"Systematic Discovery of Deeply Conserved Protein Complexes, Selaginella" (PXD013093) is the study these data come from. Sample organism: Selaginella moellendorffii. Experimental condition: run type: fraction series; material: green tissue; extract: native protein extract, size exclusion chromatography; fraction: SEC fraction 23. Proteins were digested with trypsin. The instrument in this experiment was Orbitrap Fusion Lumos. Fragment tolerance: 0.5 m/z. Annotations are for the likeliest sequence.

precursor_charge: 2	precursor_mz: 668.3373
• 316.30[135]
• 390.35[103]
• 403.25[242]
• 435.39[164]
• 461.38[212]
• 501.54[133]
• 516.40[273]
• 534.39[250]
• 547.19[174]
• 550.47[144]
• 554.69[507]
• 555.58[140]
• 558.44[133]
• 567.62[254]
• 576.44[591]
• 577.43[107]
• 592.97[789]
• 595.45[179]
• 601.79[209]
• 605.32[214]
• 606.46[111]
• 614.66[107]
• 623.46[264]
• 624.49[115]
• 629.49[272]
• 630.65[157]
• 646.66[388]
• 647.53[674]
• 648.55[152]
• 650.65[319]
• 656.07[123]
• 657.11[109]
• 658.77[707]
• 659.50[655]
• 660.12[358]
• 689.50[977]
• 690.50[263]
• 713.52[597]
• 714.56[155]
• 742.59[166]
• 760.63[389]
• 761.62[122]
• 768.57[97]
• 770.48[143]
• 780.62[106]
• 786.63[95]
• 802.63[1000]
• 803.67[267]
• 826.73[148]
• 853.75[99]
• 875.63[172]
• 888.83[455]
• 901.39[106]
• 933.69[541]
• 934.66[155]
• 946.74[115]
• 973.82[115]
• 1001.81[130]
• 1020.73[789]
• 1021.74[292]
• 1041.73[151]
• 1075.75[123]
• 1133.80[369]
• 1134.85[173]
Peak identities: b3 316.30; y3 390.35; b4 403.25; y4 461.38; b5-H2O 516.40; b5 534.39; y5-H2O or y10-H2O++ 558.44; y10++ 567.62; y5 576.44; y5 13C 577.43; b6-H2O 629.49; b6 647.53; b6 13C 648.55; prec-H2O++ 659.50; y6 689.50; y6 13C 690.50; b7-H2O 742.59; b7 760.63; b7 13C 761.62; y7 802.63; y7 13C 803.67; b8 875.63; y8 933.69; y8 13C 934.66; b9 946.74; y9 1020.73; y9 13C 1021.74; b10 1075.75; y10 1133.80; y10 13C 1134.85
Peptide call: MALSMIIDAENK - 99%
PTMs: none; Monoisotopic mass: 1334.6574 Da; Matched intensity: 56%; Observed mass: 1334.660 Da; Residues whose order the peaks leave open: M1-A2, N11-K12